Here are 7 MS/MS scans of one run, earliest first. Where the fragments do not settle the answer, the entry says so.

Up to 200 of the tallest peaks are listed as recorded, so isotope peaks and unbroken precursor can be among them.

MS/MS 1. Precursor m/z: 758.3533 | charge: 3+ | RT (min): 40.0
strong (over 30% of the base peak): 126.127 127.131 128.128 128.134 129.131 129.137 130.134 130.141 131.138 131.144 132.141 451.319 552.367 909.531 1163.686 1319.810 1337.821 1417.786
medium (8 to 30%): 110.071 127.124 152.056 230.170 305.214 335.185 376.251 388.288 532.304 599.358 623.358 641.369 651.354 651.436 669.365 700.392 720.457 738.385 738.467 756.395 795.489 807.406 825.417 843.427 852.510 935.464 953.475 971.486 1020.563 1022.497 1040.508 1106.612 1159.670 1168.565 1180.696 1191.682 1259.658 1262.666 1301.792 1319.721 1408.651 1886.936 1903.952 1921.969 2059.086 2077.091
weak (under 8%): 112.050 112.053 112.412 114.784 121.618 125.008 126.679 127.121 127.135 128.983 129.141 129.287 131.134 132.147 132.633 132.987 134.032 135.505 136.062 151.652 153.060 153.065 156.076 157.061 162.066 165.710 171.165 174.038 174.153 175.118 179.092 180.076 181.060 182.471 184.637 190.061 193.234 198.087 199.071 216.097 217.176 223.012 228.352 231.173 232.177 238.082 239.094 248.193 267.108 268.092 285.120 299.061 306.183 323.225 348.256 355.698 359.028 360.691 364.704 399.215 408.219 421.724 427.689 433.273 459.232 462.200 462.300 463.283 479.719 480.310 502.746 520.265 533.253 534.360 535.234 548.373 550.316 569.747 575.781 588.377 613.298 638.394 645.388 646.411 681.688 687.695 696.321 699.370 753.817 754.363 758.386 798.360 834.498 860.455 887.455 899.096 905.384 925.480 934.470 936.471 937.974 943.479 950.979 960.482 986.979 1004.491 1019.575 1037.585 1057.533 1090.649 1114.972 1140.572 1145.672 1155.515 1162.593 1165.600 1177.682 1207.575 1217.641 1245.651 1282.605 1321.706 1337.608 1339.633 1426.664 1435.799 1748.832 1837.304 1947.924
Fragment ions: y1 +K(tmtpro) at 451.319; y2 +T at 552.367; y3 +V at 651.436; y4 +S at 738.467; y5 +G at 795.489; y6 +G at 852.510; y7 +G at 909.531; y8 +Q at 1037.585; b1 +(tmtpro)-A at 376.251; b2 +S at 463.283; b5²⁺ +S(ph)HS at 427.689; b7²⁺ +SQ at 535.234; y2-H2O at 534.360; y4-H2O at 720.457; y6-H2O at 834.498; y8-H2O at 1019.575; y8-NH3 at 1020.563; y9-H3PO4 at 1106.612; y11-H3PO4 at 1321.706; b3-H3PO4 at 532.304; b4-H3PO4 at 669.365; b4-H3PO4²⁺ at 335.185; b5-H3PO4 at 756.395; b6-H3PO4 at 843.427; b6-H2O²⁺ at 462.200; b7-H3PO4 at 971.486; b8-H3PO4²⁺ at 569.747; a1 at 348.256; Imm-H at 110.071; cleaved tag at 305.214; reporter ion at 126.127; reporter ion at 127.121; reporter ion at 127.124; reporter ion at 127.131; reporter ion at 127.135; reporter ion at 128.128; reporter ion at 128.134; reporter ion at 129.131; reporter ion at 129.137; reporter ion at 129.141; reporter ion at 130.134; reporter ion at 130.141; reporter ion at 131.134; reporter ion at 131.138; reporter ion at 131.144; reporter ion at 132.141; reporter ion at 132.147
Sequence: (tmtpro)-ASS(ph)HSSQS(ph)QGGGSVTK(tmtpro) (50%); or (tmtpro)-ASSHS(ph)SQS(ph)QGGGSVTK(tmtpro) (45%)
The doubt is over which residue is modified.

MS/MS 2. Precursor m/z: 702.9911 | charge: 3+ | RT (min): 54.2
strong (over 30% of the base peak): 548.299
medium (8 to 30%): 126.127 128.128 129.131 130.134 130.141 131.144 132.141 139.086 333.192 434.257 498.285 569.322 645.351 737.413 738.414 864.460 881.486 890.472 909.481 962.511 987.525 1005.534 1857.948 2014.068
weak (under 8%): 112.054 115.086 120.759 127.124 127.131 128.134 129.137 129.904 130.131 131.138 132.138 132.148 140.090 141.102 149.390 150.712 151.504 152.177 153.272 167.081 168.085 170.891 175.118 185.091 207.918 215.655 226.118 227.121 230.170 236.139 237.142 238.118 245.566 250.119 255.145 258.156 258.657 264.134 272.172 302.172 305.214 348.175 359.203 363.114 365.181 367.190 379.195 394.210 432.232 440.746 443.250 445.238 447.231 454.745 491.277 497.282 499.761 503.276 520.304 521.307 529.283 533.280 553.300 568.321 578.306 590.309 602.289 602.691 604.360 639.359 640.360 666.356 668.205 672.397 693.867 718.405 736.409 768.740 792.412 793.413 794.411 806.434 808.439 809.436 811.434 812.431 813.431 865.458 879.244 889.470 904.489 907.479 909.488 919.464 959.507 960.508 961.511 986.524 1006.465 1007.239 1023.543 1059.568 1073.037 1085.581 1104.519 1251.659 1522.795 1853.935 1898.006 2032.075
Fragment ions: y1 +R at 175.118; y2 +P at 272.172; y4 +PQ at 497.282; y5 +A at 568.321; y6 +A at 639.359; y7 +P at 736.409; b1 +(tmtpro)-E at 434.257; b2 +N at 548.299; b3 +P at 645.351; b6 +PS(ph)P at 1006.465; y2-NH3 at 255.145; b5-H3PO4 at 811.434; b7-H3PO4 at 1005.534; a2 at 520.304; int(APQP) at 394.210; cleaved tag at 305.214; reporter ion at 126.127; reporter ion at 127.124; reporter ion at 127.131; reporter ion at 128.128; reporter ion at 128.134; reporter ion at 129.131; reporter ion at 129.137; reporter ion at 130.131; reporter ion at 130.134; reporter ion at 130.141; reporter ion at 131.138; reporter ion at 131.144; reporter ion at 132.138; reporter ion at 132.141; reporter ion at 132.148
Sequence: (tmtpro)-ENPPS(ph)PPTS(ph)PAAPQPR (90%); or (tmtpro)-ENPPS(ph)PPT(ph)SPAAPQPR (5%)
The doubt is over which residue is modified.
Theoretical neutral mass: 2105.9509 Da

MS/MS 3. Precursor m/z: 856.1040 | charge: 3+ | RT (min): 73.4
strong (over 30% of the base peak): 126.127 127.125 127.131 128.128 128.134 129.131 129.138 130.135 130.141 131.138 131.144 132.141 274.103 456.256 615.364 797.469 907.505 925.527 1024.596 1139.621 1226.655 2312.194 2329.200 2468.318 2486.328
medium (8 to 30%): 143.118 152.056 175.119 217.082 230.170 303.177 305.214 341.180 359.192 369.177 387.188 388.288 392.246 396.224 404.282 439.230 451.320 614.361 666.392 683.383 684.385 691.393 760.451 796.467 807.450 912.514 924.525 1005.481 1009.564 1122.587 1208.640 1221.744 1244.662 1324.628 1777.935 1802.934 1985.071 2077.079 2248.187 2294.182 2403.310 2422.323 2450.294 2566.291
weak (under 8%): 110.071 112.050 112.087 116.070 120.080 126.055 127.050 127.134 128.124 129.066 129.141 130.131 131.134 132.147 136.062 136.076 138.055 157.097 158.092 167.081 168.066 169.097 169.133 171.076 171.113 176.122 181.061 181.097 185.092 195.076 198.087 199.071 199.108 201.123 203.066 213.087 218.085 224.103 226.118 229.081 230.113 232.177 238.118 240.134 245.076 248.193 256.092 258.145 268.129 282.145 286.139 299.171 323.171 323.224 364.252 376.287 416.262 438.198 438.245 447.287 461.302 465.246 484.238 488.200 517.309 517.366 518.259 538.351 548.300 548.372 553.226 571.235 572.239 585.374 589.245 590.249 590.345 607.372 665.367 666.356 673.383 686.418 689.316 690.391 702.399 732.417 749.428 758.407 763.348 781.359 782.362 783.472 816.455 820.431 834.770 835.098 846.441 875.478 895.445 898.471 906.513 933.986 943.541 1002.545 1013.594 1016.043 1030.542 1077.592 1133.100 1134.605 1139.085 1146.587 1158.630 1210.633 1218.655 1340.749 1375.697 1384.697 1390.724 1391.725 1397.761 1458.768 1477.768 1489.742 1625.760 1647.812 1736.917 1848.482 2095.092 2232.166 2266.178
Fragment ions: y1 +R at 175.119; y4 +PPS at 456.256; y6 +PI at 666.392; b1 +(tmtpro)-S at 392.246; b3 +PT at 590.345; b4 +T at 691.393; b6 +PS at 875.478; b9 +VFS at 1208.640; y1-NH3 at 158.092; y4-H2O at 438.245; y4-NH3 at 439.230; y7-H3PO4 at 749.428; y17-H3PO4 at 1777.935; y20-H3PO4 at 2077.079; b4-H2O at 673.383; b15-H3PO4 at 1802.934; a1 at 364.252; a2 at 461.302; p at 2566.291; Imm-R-NH3 at 112.087; Imm-F at 120.080; cleaved tag at 305.214; reporter ion at 126.127; reporter ion at 127.125; reporter ion at 127.131; reporter ion at 127.134; reporter ion at 128.124; reporter ion at 128.128; reporter ion at 128.134; reporter ion at 129.131; reporter ion at 129.138; reporter ion at 129.141; reporter ion at 130.131; reporter ion at 130.135; reporter ion at 130.141; reporter ion at 131.134; reporter ion at 131.138; reporter ion at 131.144; reporter ion at 132.141; reporter ion at 132.147; y1 M+1 at 176.122
Sequence: (tmtpro)-SPTTPSVFSPSGNRT(ph)PIPPSR (45%); or (tmtpro)-SPTTPSVFSPS(ph)GNRTPIPPSR (35%); or (tmtpro)-SPTTPSVFS(ph)PSGNRTPIPPSR (10%)
The doubt is over which residue is modified.

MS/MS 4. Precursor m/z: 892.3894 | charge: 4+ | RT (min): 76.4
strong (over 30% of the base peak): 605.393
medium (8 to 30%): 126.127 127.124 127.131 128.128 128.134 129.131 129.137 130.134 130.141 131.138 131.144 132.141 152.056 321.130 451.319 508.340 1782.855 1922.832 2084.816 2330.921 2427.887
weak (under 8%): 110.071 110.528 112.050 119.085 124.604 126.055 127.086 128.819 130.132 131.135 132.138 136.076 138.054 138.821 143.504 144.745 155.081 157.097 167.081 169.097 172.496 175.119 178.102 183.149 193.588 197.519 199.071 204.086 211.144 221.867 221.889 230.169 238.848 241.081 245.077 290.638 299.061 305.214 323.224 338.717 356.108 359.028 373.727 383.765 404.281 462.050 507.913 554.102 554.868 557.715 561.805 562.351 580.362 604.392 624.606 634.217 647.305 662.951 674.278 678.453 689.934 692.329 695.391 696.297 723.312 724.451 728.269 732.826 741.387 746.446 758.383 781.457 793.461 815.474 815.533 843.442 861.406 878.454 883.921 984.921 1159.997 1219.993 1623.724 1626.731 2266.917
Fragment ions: y1 +K(tmtpro) at 451.319; y2 +G at 508.340; y3 +P at 605.393; y5 +PL at 815.533; b4 at 746.446; b4²⁺ at 373.727; b5-H2O at 815.474; Imm-H at 110.071; Imm-Y at 136.076; cleaved tag at 305.214; reporter ion at 126.127; reporter ion at 127.124; reporter ion at 127.131; reporter ion at 128.128; reporter ion at 128.134; reporter ion at 129.131; reporter ion at 129.137; reporter ion at 130.132; reporter ion at 130.134; reporter ion at 130.141; reporter ion at 131.135; reporter ion at 131.138; reporter ion at 131.144; reporter ion at 132.138; reporter ion at 132.141
Sequence: (tmtpro)-GRLDSSEMDHSENEDYTM(ox)S(ph)S(ph)PLPGK(tmtpro) (15%); or (tmtpro)-GRLDS(ph)S(ph)EM(ox)DHSENEDYTMSSPLPGK(tmtpro) (10%); or (tmtpro)-GRLDSSEMDHSENEDYT(ph)M(ox)SS(ph)PLPGK(tmtpro) (5%); or (tmtpro)-GRLDSSEMDHSENEDY(ph)TM(ox)SS(ph)PLPGK(tmtpro) (5%)
The doubt is over which residue is modified.

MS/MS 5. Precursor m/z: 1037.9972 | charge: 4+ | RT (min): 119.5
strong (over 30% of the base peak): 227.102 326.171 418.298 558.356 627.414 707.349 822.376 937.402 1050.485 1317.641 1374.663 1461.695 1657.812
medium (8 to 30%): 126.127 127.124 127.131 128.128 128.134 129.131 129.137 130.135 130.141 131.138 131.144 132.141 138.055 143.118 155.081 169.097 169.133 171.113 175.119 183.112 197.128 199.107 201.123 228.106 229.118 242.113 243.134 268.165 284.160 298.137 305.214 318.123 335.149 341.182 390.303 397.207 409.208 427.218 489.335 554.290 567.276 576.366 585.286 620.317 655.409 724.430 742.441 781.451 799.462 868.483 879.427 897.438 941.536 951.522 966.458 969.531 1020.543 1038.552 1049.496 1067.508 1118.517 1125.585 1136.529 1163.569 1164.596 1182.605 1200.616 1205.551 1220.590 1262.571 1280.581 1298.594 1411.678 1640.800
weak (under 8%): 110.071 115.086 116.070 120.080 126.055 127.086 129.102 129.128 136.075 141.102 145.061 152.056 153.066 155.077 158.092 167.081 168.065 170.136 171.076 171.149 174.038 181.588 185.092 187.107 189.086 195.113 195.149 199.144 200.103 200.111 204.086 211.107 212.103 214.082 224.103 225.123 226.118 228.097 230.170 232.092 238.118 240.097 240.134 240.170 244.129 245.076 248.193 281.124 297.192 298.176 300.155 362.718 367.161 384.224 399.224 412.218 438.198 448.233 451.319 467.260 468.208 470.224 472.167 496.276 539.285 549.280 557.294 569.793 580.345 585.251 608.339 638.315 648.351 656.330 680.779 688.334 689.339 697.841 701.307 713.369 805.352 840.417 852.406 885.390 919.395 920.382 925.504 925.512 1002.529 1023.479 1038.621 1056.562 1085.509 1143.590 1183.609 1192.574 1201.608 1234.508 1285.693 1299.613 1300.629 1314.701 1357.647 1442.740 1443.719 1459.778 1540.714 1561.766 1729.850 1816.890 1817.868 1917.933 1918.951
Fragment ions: y1 +R at 175.119; y2 +C(cam) at 335.149; y3 +I at 448.233; y4 +T at 549.280; y5 +A at 620.317; y6 +S at 707.349; y7 +D at 822.376; y8 +D at 937.402; y9 +L at 1050.485; y10 +I at 1163.569; y11 +G at 1220.590; y12 +P at 1317.641; y13 +G at 1374.663; y14 +S at 1461.695; y16 +PV at 1657.812; b1 +(tmtpro)-L at 418.298; b2 +A at 489.335; b3 +S(ph) at 656.330; b5 +PS at 840.417; b6 +G at 897.438; y1-NH3 at 158.092; y2-NH3 at 318.123; y6-H2O at 689.339; y7-NH3 at 805.352; y8-H2O at 919.395; y8-NH3 at 920.382; y13-NH3 at 1357.647; y16-NH3 at 1640.800; b3-H3PO4 at 558.356; b3-H2O at 638.315; b4-H3PO4 at 655.409; b5-H3PO4 at 742.441; b6-H3PO4 at 799.462; b6-H2O at 879.427; b7-H3PO4 at 966.458; b8-H3PO4 at 1067.508; b9-H2O at 1234.508; b11-H3PO4 at 1298.594; b12-H3PO4 at 1411.678; b13-H3PO4 at 1540.714; a1 at 390.303; int(GP-CO) at 127.086; int(AP-CO) at 141.102; int(GL-CO) at 143.118; int(SG) at 145.061; int(GP) at 155.081; int(PS-H2O) at 167.081; int(AP) at 169.097; int(PV-CO) at 169.133; int(TS-H2O) at 171.076; int(GL) at 171.113; int(VV-CO) at 171.149; int(VT-H2O) at 183.112; int(PS) at 185.092; int(VS) at 187.107; int(TS) at 189.086; int(PV) at 197.128; int(PE-CO) at 199.107; int(VV) at 199.144; int(VT) at 201.123; int(EV-H2O) at 211.107; int(GPG) at 212.103; int(SSG-H2O) at 214.082; int(PSG-H2O) at 224.103; int(LE-H2O) at 225.123; int(VSG-H2O) at 226.118; int(PE) at 227.102; int(EV) at 229.118; int(SSG) at 232.092; int(PSG) at 242.113; int(LE) at 243.134; int(VSG) at 244.129; int(VAP) at 268.165; int(PVS) at 284.160; int(APE) at 298.137; int(GLE) at 300.155; int(PEV) at 326.171; int(PVSG) at 341.182; int(VAPE) at 397.207; int(GLEV) at 399.224; int(PEVT) at 427.218; int(PGILD) at 496.276; int(PEVTSA) at 585.286; cleaved tag at 305.214; reporter ion at 126.127; reporter ion at 127.124; reporter ion at 127.131; reporter ion at 128.128; reporter ion at 128.134; reporter ion at 129.128; reporter ion at 129.131; reporter ion at 129.137; reporter ion at 130.135; reporter ion at 130.141; reporter ion at 131.138; reporter ion at 131.144; reporter ion at 132.141; int(PV-CO) M+1 at 170.136; int(PE-CO) M+1 at 200.111; int(PE) M+1 at 228.106
Sequence: (tmtpro)-LAS(ph)PSGS(ph)TSSGLEVVAPEVTSAPVSGPGILDDSATIC(cam)R (70%); or (tmtpro)-LAS(ph)PSGSTSS(ph)GLEVVAPEVTSAPVSGPGILDDSATIC(cam)R (10%); or (tmtpro)-LAS(ph)PSGST(ph)SSGLEVVAPEVTSAPVSGPGILDDSATIC(cam)R (5%); or (tmtpro)-LAS(ph)PSGSTS(ph)SGLEVVAPEVTSAPVSGPGILDDSATIC(cam)R (5%)
The doubt is over which residue is modified.

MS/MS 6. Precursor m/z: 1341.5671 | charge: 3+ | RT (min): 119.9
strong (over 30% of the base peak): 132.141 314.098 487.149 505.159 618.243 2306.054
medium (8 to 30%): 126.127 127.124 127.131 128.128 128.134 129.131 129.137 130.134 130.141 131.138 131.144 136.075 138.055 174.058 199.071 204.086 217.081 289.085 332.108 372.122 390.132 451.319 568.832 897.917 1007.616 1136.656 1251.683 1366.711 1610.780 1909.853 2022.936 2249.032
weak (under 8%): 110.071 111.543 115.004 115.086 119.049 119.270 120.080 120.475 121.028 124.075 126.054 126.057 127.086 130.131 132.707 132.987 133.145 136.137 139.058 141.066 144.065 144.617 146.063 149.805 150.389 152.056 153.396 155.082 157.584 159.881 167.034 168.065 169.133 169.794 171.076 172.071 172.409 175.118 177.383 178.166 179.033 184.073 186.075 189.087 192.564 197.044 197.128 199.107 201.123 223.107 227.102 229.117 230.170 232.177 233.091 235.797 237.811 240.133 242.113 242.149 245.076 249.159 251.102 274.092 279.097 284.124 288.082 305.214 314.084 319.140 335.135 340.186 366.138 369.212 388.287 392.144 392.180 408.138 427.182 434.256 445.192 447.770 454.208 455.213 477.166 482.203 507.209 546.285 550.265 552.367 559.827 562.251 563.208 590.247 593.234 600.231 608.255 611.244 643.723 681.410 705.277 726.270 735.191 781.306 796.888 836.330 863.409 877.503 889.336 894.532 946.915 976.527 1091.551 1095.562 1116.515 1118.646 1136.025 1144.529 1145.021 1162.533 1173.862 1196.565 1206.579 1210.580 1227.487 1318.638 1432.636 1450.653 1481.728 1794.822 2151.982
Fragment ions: y1 +K(tmtpro) at 451.319; y2 +T at 552.367; y3 +E at 681.410; y5 +GR at 894.532; y5²⁺ at 447.770; y6 +L at 1007.616; y7 +E at 1136.656; y7²⁺ at 568.832; y8 +D at 1251.683; y9 +D at 1366.711; y10 +D at 1481.728; y11 +E at 1610.780; y12²⁺ +D at 863.409; b1 +(ac)-M at 174.058; b2 +D at 289.085; b3 +T at 390.132; b4 +D at 505.159; b5 +L at 618.243; b6 +Y at 781.306; y5-NH3 at 877.503; y7-H2O at 1118.646; y7-H2O²⁺ at 559.827; y11-H2O²⁺ at 796.888; y13-H3PO4 at 1794.822; y13-H3PO4²⁺ at 897.917; y14-H3PO4 at 1909.853; y15-H3PO4 at 2022.936; y16-H3PO4 at 2151.982; y17-H3PO4 at 2249.032; y18-H3PO4 at 2306.054; b3-H2O at 372.122; b4-H2O at 487.149; b5-H2O at 600.231; a1 at 146.063; a4 at 477.166; a5 at 590.247; int(GP-CO) at 127.086; int(GP) at 155.082; int(GN) at 172.071; int(DT-CO) at 189.087; int(DT-H2O) at 199.071; int(PE-CO) at 199.107; int(DL-CO) at 201.123; int(DT) at 217.081; int(PE) at 227.102; int(DL) at 229.117; int(DE) at 245.076; int(YD-CO) at 251.102; int(YD) at 279.097; int(GPE) at 284.124; int(DTD-H2O) at 314.098; int(FGN) at 319.140; int(DTD) at 332.108; int(GNY) at 335.135; int(PEL) at 340.186; int(DEF) at 392.144; int(DLY) at 392.180; int(YDE) at 408.138; int(DTDL) at 445.192; int(PELD) at 455.213; int(FGNY) at 482.203; int(DLYD) at 507.209; Imm-F at 120.080; Imm-Y at 136.075; cleaved tag at 305.214; reporter ion at 126.127; reporter ion at 127.124; reporter ion at 127.131; reporter ion at 128.128; reporter ion at 128.134; reporter ion at 129.131; reporter ion at 129.137; reporter ion at 130.131; reporter ion at 130.134; reporter ion at 130.141; reporter ion at 131.138; reporter ion at 131.144; reporter ion at 132.141; reporter ion at 133.145
Sequence: (ac)-MDTDLYDEFGNYIGPELDS(ph)DEDDDELGRETK(tmtpro) (99%)
Theoretical neutral mass: 4021.6785 Da

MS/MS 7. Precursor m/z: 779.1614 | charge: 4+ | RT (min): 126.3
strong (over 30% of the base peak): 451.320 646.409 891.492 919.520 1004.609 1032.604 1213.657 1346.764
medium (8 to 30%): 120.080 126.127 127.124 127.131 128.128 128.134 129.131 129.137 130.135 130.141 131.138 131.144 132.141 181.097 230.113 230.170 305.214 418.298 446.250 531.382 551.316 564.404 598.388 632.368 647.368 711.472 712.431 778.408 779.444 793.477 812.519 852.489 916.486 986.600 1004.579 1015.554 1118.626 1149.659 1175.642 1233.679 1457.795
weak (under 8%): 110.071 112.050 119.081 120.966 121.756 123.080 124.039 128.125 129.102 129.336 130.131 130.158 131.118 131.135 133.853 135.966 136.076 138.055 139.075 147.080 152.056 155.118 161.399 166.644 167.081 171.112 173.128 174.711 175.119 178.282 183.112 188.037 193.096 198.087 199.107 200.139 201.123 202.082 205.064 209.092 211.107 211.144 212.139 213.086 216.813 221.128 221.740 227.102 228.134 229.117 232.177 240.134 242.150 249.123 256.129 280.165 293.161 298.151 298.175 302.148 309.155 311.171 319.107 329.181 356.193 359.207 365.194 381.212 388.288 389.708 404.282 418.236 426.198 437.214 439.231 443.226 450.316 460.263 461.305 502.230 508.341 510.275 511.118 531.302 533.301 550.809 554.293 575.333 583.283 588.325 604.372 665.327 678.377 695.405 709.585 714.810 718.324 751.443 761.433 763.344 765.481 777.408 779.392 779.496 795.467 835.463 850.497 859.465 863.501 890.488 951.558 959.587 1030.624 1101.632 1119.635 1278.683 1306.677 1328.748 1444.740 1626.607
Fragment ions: y1 +K(tmtpro) at 451.320; y2 +F at 598.388; y3 +N at 712.431; y4 +M(ox) at 859.465; y5 +G at 916.486; y6 +V at 1015.554; y8 +PT at 1213.657; b1 +(tmtpro)-L at 418.298; b2 +L at 531.382; b3 +D at 646.409; b4 +F at 793.477; b5 +G at 850.497; b10 at 1444.740; y3-NH3 at 695.405; y4-CH4SO at 795.467; y5-CH4SO at 852.489; y6-CH4SO at 951.558; y8-CH4SO at 1149.659; b6-H3PO4 at 919.520; b7-H3PO4 at 1032.604; b9-H3PO4 at 1233.679; b10-H3PO4 at 1346.764; a4 at 765.481; int(PT-CO) at 171.112; int(LS-CO) at 173.128; int(PT-H2O) at 181.097; int(LS-H2O) at 183.112; int(PT) at 199.107; int(NL-CO) at 200.139; int(LS) at 201.123; int(SN) at 202.082; int(GM(ox)) at 205.064; int(NL) at 228.134; int(LD) at 229.117; int(TQ) at 230.113; int(LQ) at 242.150; int(PTV-H2O) at 280.165; int(PTV) at 298.175; int(QVT-H2O) at 311.171; int(GM(ox)N) at 319.107; int(QVT) at 329.181; int(NLQ) at 356.193; int(SNLQ) at 443.226; int(PTVGM(ox)) at 502.230; Imm-F at 120.080; cleaved tag at 305.214; reporter ion at 126.127; reporter ion at 127.124; reporter ion at 127.131; reporter ion at 128.125; reporter ion at 128.128; reporter ion at 128.134; reporter ion at 129.131; reporter ion at 129.137; reporter ion at 130.131; reporter ion at 130.135; reporter ion at 130.141; reporter ion at 131.135; reporter ion at 131.138; reporter ion at 131.144; reporter ion at 132.141
Sequence: (tmtpro)-LLDFGS(ph)LSNLQVTQPTVGM(ox)NFK(tmtpro) (95%)
Theoretical neutral mass: 3112.6165 Da

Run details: The analysed material came from Mus musculus. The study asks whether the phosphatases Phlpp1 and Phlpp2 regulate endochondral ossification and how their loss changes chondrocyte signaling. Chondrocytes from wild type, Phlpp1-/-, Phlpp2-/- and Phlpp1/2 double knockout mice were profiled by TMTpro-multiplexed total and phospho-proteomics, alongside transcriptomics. Sample conditions: material: chondrocytes; extract: phosphopeptide enriched (Fe-NTA); fraction: 02. Peptides were produced with trypsin as the protease. The instrument was Orbitrap Fusion Lumos.